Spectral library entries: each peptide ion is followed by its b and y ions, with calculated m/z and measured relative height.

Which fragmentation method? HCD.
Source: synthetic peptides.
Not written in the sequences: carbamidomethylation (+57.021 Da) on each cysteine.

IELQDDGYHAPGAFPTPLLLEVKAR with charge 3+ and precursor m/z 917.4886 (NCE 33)
[
(175.1190 140) [y1]
(243.1339 660) [b2]
(246.1561 30) [y2]
(356.2180 100) [b3]
(374.2510 90) [y3]
(414.7687 90) [y7²⁺]
(471.3108 40) [y8²⁺]
(473.3195 180) [y4]
(519.8372 380) [y9²⁺]
(570.3610 40) [y10²⁺]
(602.3621 230) [y5]
(618.8873 30) [y11²⁺]
(648.7964 20) [b12²⁺]
(684.3149 20) [b13²⁺]
(715.4461 450) [y6]
(804.9772 50) [y15²⁺]
(828.5302 450) [y7]
(909.0253 30) [y17²⁺]
(934.4153 40) [b8]
(941.6143 190) [y8]
(1038.6670 1000) [y9]
(1071.4741 230) [b9]
(1134.0946 30) [y21²⁺]
(1139.7147 160) [y10]
(1142.5112 300) [b10]
(1236.7675 590) [y11]
(1296.5854 30) [b12]
(1367.6227 120) [b13]
(1383.8358 60) [y12]
(1514.6910 120) [b14]
(1608.9471 300) [y15]
(1679.9843 40) [y16]
]

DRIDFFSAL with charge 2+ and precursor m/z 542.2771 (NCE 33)
[
(132.1019 838) [y1]
(203.1390 527) [y2]
(272.1353 54) [b2]
(290.1711 68) [y3]
(385.2194 41) [b3]
(397.6952 14) [b6²⁺]
(441.2112 54) [b7²⁺]
(500.2463 648) [b4]
(647.3148 1000) [b5]
(794.3832 622) [b6]
(881.4152 905) [b7]
(952.4523 729) [b8]
]

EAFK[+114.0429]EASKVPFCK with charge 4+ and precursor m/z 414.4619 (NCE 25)
[
(147.1128 60) [y1]
(201.0870 50) [b2]
(276.1360 230) [y4²⁺]
(307.1435 150) [y2]
(312.8372 20) [y8³⁺]
(325.6702 30) [y5²⁺]
(389.7177 50) [y6²⁺]
(433.2336 260) [y7²⁺]
(436.5641 90) [y10³⁺]
(454.2119 110) [y3]
(468.7522 430) [y8²⁺]
(485.5869 80) [y11³⁺]
(509.2659 30) [y12³⁺]
(533.2735 380) [y9²⁺]
(551.2646 1000) [y4]
(590.2933 10) [b4]
(650.3331 190) [y5]
(654.3425 20) [y10²⁺]
(778.4280 40) [y6]
(790.3730 10) [b6]
(865.4600 30) [y7]
]

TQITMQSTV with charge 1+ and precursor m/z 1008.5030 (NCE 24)
[
(230.1135 260) [b2]
(343.1976 270) [b3]
(434.2245 490) [y4]
(444.2453 310) [b4]
(565.2650 440) [y5]
(575.2858 410) [b5]
(666.3127 440) [y6]
(703.3444 1000) [b6]
(779.3968 370) [y7]
(790.3763 800) [b7]
(891.4241 590) [b8]
]

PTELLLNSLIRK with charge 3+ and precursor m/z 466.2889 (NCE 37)
[
(147.1128 50) [y1]
(199.1077 280) [b2]
(265.1947 50) [y4²⁺]
(303.2139 140) [y2]
(308.7107 70) [y5²⁺]
(328.1503 770) [b3]
(365.7321 40) [y6²⁺]
(416.2980 490) [y3]
(422.2742 30) [y7²⁺]
(441.2344 1000) [b4]
(478.8162 20) [y8²⁺]
(529.3820 280) [y4]
(535.3582 10) [y9²⁺]
(554.3184 260) [b5]
(616.4141 480) [y5]
(650.4034 10) [y11²⁺]
(667.4025 40) [b6]
(730.4570 580) [y6]
(843.5411 230) [y7]
(956.6251 110) [y8]
(1069.7092 40) [y9]
]

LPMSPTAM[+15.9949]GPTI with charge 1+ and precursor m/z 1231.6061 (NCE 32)
[
(211.1441 110) [b2]
(330.2024 250) [y3]
(342.1846 80) [b3]
(387.2238 240) [y4]
(429.2166 280) [b4]
(526.2694 40) [b5]
(534.2592 280) [y5]
(605.2963 200) [y6]
(627.3171 230) [b6]
(698.3542 380) [b7]
(706.3440 40) [y7]
(803.3968 1000) [y8]
(845.3896 290) [b8]
(890.4288 270) [y9]
(902.4110 120) [b9]
(1100.5115 100) [b11]
(1118.5221 240) [y11]
]

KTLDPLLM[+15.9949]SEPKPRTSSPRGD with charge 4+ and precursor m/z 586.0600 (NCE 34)
[
(134.0448 20) [y1]
(230.1499 30) [b2]
(278.1605 20) [b5²⁺]
(343.2340 30) [b3]
(391.2445 20) [b7²⁺]
(399.8827 60) [y11³⁺]
(444.2201 10) [y4]
(458.2609 190) [b4]
(464.7622 20) [b8²⁺]
(471.9075 20) [y13³⁺]
(486.7465 140) [y9²⁺]
(520.9194 40) [y14³⁺]
(550.7940 30) [y10²⁺]
(555.3137 100) [b5]
(558.6140 70) [y15³⁺]
(575.3185 30) [b15³⁺]
(596.3087 20) [y16³⁺]
(599.3204 1000) [y11²⁺]
(628.6597 400) [y17³⁺]
(663.8417 100) [y12²⁺]
(667.0020 50) [y18³⁺]
(668.3978 270) [b6]
(704.6967 20) [y19³⁺]
(707.3577 510) [y13²⁺]
(719.3318 20) [y7]
(738.3792 20) [y20³⁺]
(780.8754 290) [y14²⁺]
(837.4174 170) [y15²⁺]
(862.4742 30) [b15²⁺]
(893.9595 40) [y16²⁺]
(928.5172 10) [b8]
(942.4858 70) [y17²⁺]
(999.9993 30) [y18²⁺]
]